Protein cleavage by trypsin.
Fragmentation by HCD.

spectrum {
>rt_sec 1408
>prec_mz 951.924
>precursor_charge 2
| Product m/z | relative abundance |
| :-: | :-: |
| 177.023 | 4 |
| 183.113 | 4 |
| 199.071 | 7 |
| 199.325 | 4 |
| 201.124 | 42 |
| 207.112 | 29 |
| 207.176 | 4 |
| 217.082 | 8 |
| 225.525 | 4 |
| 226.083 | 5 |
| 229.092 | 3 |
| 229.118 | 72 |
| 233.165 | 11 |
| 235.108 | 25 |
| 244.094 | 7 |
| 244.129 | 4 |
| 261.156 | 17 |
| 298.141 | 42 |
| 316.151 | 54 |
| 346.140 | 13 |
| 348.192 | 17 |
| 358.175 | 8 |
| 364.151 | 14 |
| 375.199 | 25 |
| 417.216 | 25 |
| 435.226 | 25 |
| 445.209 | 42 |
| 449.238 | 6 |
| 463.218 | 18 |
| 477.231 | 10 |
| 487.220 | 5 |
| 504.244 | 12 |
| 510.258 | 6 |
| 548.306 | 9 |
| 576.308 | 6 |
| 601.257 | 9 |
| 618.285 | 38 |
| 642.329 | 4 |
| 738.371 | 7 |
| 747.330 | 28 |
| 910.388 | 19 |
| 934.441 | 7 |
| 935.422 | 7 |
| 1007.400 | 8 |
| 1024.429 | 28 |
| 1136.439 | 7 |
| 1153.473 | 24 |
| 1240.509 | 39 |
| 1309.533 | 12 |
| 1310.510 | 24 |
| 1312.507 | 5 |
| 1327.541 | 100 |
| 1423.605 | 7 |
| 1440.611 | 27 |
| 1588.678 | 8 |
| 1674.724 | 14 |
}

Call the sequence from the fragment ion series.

At charge 2+, a precursor m/z of 951.924 gives a neutral mass of 1901.833 Da.

y series, read from the C-terminus, starting from water plus a proton (19.018):
y2 261.156: +242.138 = a gap (could be E + L/I, or K + N, in either order)
y3 375.199: +114.043 = N
y4 504.244: +129.045 = E
y5 618.285: +114.041 = N
y6 747.330: +129.045 = E
y7 910.388: +163.058 = Y
y8 1024.429: +114.041 = N
y9 1153.473: +129.044 = E
y10 1240.509: +87.036 = S
y11 1327.541: +87.032 = S
y12 1440.611: +113.070 = L/I
y14 1674.724: +234.113 = a gap (could be A + Y, or F + S, or H + P, in either order)
Between the last y ion and the whole peptide (MH+): 228.12 = a gap (could be D + L/I, or E + V, in either order)

We read the b series from the N-terminus, starting from a proton (1.007):
b2 229.118: +228.111 = a gap (could be D + L/I, or E + V, or M + P, in either order)
b3 316.151: +87.033 = S
b4 463.218: +147.067 = F
b5 576.308: +113.090 = L/I

Putting the steps together: [228.111 Da]SFLSSENYENEN[242.138 Da]. This is not a full sequence. I and L are not distinguished.

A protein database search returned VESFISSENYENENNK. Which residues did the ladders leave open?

- VE: calculated 228.111, observed 228.111
- NK: calculated 242.138, observed 242.138
Whole peptide: calculated 1901.828 Da, measured 1901.833.

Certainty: 99%
Assignments: y_2 261.156 | y_3 375.199 | y_4 504.244 | y_5 618.285 | y_6 747.330 | y_7 910.388 | y_8 1024.429 | y_9 1153.473 | y_10 1240.509 | y_11 1327.541 | y_12 1440.611 | y_14 1674.724 | b_2 229.118 | b_3 316.151 | b_4 463.218 | b_5 576.308 | y_2-NH3 244.129 | y_3-NH3 358.175 | y_4-NH3 487.220 | y_5-NH3 601.257 | y_8-NH3 1007.400 | y_9-NH3 1136.439 | y_11-H2O 1309.533 | y_11-NH3 1310.510 | y_12-NH3 1423.605 | b_3-H2O 298.141 | b_4-H2O 445.209 | a_2 201.124 | a_4 435.226 | a_5 548.306 | internal ES-H2O 199.071 | internal SF-CO 207.112 | internal ES 217.082 | internal EN-H2O 226.083 | internal NN 229.092 | internal SF 235.108 | internal EN 244.094 | internal ESF-H2O 346.140 | internal SFI 348.192 | internal ESF 364.151 | internal ESFI 477.231